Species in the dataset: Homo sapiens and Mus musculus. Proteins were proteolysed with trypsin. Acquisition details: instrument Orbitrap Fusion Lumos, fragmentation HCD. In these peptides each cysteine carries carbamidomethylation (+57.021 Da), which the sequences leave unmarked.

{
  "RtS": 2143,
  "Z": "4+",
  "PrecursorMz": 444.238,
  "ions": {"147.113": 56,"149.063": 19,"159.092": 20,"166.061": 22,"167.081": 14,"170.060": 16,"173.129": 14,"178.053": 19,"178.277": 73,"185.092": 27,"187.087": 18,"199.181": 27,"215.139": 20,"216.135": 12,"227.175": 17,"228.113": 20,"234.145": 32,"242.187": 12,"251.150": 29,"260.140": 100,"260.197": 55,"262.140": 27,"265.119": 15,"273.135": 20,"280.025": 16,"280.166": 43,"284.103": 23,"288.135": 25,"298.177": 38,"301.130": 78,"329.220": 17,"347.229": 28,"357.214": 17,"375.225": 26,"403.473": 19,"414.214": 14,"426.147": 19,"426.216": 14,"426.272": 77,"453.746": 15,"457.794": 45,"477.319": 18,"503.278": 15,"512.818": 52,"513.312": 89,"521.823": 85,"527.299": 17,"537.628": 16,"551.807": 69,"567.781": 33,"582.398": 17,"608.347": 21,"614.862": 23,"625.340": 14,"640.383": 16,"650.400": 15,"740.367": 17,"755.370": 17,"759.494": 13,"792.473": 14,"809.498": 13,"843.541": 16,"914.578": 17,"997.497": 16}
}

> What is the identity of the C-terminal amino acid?
K (lysine).

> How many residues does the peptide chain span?
Its length is 14 residues.

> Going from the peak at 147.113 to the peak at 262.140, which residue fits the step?
They sit 115.027 apart, and that matches aspartate (D) (residue mass 115.027).

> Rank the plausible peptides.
{"YHLLLHEIENHLDK": "high, 99%"}

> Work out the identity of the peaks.
147.113 is y1, 262.140 is y2, 273.135 is a2, 301.130 is b2, 357.214 is y3-18, 375.225 is y3, 403.473 is y13^4, 414.214 is b3, 426.216 is y7-17^2, 453.746 is b7^2, 477.319 is internal HLLL, 527.299 is b4, 537.628 is y13^3, 567.781 is y9^2, 640.383 is b5, 755.370 is y6, 997.497 is y8